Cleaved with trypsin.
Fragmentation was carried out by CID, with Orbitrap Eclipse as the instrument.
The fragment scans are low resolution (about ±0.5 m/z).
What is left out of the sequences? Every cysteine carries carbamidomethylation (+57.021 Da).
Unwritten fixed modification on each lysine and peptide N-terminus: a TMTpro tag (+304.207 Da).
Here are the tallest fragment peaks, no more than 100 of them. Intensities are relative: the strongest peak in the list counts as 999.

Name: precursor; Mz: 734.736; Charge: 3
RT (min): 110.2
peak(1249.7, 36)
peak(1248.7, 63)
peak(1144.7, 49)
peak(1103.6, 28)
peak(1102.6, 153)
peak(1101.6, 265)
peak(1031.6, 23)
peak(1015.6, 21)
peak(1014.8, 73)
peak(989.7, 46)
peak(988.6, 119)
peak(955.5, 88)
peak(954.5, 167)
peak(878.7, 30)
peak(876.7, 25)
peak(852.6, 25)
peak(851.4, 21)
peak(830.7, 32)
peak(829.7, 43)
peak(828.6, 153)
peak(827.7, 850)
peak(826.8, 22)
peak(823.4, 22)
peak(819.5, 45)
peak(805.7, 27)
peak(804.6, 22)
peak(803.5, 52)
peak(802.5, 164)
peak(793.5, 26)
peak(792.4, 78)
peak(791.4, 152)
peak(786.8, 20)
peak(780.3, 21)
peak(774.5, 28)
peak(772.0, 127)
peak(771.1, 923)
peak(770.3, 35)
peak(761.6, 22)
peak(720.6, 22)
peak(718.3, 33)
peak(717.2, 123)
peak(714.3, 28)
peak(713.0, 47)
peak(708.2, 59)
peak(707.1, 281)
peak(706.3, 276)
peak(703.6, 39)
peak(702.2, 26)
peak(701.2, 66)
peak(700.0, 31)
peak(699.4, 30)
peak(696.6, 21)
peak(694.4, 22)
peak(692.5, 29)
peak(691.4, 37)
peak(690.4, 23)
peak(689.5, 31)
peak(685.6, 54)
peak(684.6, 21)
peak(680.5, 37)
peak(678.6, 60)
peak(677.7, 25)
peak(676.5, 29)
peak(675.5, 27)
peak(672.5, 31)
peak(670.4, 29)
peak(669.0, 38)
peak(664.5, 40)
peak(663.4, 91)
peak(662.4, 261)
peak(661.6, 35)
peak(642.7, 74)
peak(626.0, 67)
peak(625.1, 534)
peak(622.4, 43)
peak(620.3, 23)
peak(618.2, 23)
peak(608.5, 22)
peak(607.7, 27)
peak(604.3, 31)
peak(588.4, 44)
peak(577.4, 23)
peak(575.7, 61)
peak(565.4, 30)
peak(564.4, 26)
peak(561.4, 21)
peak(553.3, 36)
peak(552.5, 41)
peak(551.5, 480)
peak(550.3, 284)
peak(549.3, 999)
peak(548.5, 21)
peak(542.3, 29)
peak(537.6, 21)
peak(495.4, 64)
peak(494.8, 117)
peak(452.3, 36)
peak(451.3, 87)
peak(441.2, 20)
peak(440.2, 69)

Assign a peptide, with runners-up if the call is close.
1. VLEGVWIFYELPNYR | secure

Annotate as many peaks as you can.
549.3 (y4) | 771.1 (b10²⁺) | 827.7 (b11²⁺) | 625.1 (b8²⁺) | 551.5 (b7²⁺ or y8²⁺) | 550.3 (y4 M+1) | 706.3 (b9²⁺) | 1101.6 (y8 or b7) | 662.4 (y5) | 954.5 (y7) | 802.5 (b5) | 791.4 (y6) | 988.6 (b6) | 663.4 (y5 M+1) | 955.5 (y7 M+1) | 792.4 (y6 M+1) | 1248.7 (b8) | 803.5 (b5 M+1) | 989.7 (b6 M+1) | 1249.7 (b8 M+1)